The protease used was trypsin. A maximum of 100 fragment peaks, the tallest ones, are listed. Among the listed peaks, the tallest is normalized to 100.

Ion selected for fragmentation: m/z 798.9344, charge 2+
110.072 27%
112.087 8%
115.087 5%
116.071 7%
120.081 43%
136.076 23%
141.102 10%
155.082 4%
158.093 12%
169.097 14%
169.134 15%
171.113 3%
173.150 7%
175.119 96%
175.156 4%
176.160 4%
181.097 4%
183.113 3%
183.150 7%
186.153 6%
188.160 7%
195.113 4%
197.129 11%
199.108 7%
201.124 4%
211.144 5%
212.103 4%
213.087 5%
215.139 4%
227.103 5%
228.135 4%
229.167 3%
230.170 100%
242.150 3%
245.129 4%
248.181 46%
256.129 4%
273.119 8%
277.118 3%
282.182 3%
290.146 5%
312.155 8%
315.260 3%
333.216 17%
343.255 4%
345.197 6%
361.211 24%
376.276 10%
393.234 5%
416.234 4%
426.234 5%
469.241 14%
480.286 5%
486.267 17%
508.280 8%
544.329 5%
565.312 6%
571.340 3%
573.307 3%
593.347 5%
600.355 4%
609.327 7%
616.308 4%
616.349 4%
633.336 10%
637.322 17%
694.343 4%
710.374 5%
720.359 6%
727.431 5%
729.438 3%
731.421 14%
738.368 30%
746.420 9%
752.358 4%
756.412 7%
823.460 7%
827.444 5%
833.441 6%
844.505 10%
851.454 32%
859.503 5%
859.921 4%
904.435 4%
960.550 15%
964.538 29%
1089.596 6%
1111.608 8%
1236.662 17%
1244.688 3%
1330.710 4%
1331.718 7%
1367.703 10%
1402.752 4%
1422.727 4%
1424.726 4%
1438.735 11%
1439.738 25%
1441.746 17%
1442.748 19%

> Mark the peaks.
112.087 is imm(R-NH3) | 120.081 is imm(F) | 158.093 is y1-NH3 | 169.134 is int. PV-CO | 175.119 is y1 | 197.129 is int. PV | 215.139 is int. TI | 230.170 is cleaved tag | 245.129 is int. FP | 273.119 is y2-NH3 | 277.118 is int. FE | 290.146 is y2 | 312.155 is int. PVD | 333.216 is a1 | 361.211 is b1 | 469.241 is y4-NH3 | 480.286 is a2 | 486.267 is y4 | 508.280 is b2 | 609.327 is a3 | 616.308 is y5-NH3 | 633.336 is y5 | 637.322 is b3 | 710.374 is a4 | 720.359 is b4-H2O | 738.368 is b4 | 746.420 is y6 | 823.460 is a5 | 833.441 is b5-H2O | 851.454 is b5 | 859.503 is y7 | 960.550 is y8 | 964.538 is b6 | 1089.596 is y9 | 1111.608 is b7 | 1236.662 is y10

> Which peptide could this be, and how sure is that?
1) (+229.16)-MFETILFPVDR | 0.99